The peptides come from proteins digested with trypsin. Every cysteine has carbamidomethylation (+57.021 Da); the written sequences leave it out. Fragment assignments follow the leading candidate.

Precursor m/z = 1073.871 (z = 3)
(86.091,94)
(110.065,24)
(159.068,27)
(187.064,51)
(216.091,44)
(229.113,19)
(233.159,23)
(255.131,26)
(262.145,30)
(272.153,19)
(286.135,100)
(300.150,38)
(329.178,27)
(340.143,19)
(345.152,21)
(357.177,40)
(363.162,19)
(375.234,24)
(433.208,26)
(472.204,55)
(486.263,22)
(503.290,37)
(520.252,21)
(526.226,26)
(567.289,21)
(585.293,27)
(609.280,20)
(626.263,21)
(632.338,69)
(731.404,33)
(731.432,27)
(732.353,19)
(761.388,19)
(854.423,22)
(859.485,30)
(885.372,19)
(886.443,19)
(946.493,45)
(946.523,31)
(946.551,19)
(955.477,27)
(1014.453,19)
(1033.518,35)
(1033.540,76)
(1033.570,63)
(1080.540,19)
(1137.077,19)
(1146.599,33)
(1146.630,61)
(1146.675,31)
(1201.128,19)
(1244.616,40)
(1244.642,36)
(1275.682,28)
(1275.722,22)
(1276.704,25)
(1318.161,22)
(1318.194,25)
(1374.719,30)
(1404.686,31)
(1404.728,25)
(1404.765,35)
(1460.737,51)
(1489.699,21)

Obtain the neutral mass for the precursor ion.
Computed: 3218.591 Da. Method: (m/z − 1.00728) × 3.

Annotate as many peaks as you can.
ion	m/z
y(5)+	632.338
y(9)+	1033.570
y(10)+	1146.630
b(5)+	472.204
y(26)++	1460.737
b(4)+	357.177
y(22)++	1244.616
b(3)+	300.150
y(4)+	503.290
y(6)+	731.404
y(8)+	946.523
y(7)+	859.485
y(11)+	1275.682
b(6)+	585.293
internal-GDLF	433.208
y(12)+	1404.728
y(3)+	375.234
y(4)-NH3+	486.263
y(23)++	1318.161
b(7)+	732.353
y(15)++	886.443
y(19)++	1080.540
y(20)++	1137.077

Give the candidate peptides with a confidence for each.
DAIGDLFSQITESAHTEEELSSKVEQLSR (99%)